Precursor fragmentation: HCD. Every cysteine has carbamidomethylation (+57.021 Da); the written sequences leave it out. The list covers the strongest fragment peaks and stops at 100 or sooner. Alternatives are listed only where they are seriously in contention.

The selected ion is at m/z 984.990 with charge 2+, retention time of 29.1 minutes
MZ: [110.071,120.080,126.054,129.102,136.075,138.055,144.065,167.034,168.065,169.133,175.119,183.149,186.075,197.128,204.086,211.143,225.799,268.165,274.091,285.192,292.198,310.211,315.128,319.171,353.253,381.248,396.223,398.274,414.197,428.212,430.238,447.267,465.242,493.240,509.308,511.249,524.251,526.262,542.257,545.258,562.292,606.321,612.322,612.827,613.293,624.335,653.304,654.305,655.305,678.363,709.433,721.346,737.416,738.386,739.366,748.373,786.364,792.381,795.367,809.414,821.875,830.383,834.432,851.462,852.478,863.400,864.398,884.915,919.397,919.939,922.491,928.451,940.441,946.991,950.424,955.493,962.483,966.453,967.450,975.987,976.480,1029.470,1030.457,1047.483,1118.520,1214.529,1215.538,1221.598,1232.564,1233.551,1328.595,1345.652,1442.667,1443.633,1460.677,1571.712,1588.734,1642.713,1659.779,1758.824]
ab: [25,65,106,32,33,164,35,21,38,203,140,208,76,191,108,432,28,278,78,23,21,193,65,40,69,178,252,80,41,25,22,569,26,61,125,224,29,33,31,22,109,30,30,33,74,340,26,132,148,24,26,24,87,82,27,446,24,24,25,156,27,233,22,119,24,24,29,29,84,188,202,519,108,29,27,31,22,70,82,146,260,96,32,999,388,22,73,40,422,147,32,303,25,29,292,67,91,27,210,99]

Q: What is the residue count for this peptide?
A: Residue count: 18.

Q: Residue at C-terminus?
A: Lysine, i.e. K.

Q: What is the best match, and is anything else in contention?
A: IPVAQDLNAPSDWDSRGK
Match probability: 99%

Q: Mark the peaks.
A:
- y(1)-H2O, 129.102
- internal-PV-CO, 169.133
- a(2), 183.149
- internal-PV, 197.128
- b(2), 211.143
- internal-PVA, 268.165
- b(3)-H2O, 292.198
- b(3), 310.211
- internal-AQD, 315.128
- a(4), 353.253
- b(4), 381.248
- internal-PVAQ, 396.223
- internal-VAQD, 414.197
- internal-AQDL, 428.212
- y(4)-NH3, 430.238
- y(4), 447.267
- b(5), 509.308
- internal-PVAQD, 511.249
- y(9)(2+), 524.251
- y(5)-NH3, 545.258
- y(5), 562.292
- b(6)-H2O, 606.321
- b(6), 624.335
- b(7), 737.416
- y(6), 748.373
- y(14)-NH3(2+), 786.364
- y(15)-NH3(2+), 821.875
- y(15)(2+), 830.383
- b(8)-NH3, 834.432
- b(8), 851.462
- y(7), 863.400
- y(17)-NH3(2+), 919.939
- b(9), 922.491
- y(17)(2+), 928.451
- y(8), 950.424
- precursor-H2O(2+), 975.987
- precursor-NH3(2+), 976.480
- y(9)-H2O, 1029.470
- y(9)-NH3, 1030.457
- y(9), 1047.483
- y(10), 1118.520
- y(11)-NH3, 1215.538
- b(12), 1221.598
- y(11), 1232.564
- y(12), 1345.652
- y(13)-H2O, 1442.667
- y(13)-NH3, 1443.633
- y(13), 1460.677
- y(14)-NH3, 1571.712
- y(14), 1588.734
- y(15), 1659.779
- y(16), 1758.824

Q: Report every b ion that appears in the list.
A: b2, b3, b4, b5, b6, b7, b8, b9 and b12.

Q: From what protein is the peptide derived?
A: Osteopontin (SPP1, P10451), residues 205 to 222.

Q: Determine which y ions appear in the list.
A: y4, y5, y6, y7, y8, y9, y10, y11, y12, y13, y14, y15, y16 and y17.

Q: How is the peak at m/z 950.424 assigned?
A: Assignment for m/z 950.424: y(8), i.e. the last 8 residues (SDWDSRGK), charge 1+.